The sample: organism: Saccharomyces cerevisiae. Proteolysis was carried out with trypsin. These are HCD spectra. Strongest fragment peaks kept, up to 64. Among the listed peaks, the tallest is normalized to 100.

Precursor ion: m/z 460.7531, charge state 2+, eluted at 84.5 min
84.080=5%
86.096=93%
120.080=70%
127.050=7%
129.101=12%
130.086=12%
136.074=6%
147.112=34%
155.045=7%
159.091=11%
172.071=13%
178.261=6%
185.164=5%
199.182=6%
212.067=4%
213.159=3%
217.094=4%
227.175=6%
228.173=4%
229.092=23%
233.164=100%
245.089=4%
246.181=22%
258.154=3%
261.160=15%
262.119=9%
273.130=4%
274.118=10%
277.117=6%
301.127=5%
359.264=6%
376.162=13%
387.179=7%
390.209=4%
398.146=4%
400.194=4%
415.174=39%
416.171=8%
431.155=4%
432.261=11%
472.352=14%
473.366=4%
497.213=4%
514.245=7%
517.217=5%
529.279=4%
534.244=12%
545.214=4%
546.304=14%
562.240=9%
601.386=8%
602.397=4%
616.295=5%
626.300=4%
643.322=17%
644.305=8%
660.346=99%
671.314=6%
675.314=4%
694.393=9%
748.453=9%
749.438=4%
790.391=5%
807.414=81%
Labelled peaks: 147.112 -> y1; 246.181 -> y2; 432.261 -> y3; 546.304 -> y4; 660.346 -> y5; 807.414 -> y6; 261.160 -> b2; 129.101 -> y1-H2O; 130.086 -> y1-NH3; 228.173 -> y2-H2O; 529.279 -> y4-NH3; 643.322 -> y5-NH3; 790.391 -> y6-NH3; 233.164 -> a2; 229.092 -> int(NN); 262.119 -> int(FN); 301.127 -> int(NW); 376.162 -> int(FNN); 415.174 -> int(NNW); 562.240 -> int(FNNW); 84.080 -> immonium K-NH3; 86.096 -> immonium L/I; 120.080 -> immonium F; 159.091 -> immonium W
Likeliest peptide: LFNNWVK (confidence 99%)
Precursor mass error: +0.1 ppm | Explained intensity: 74% | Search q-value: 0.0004 | Observed mass: 919.492 Da | Stretches of unproven order: none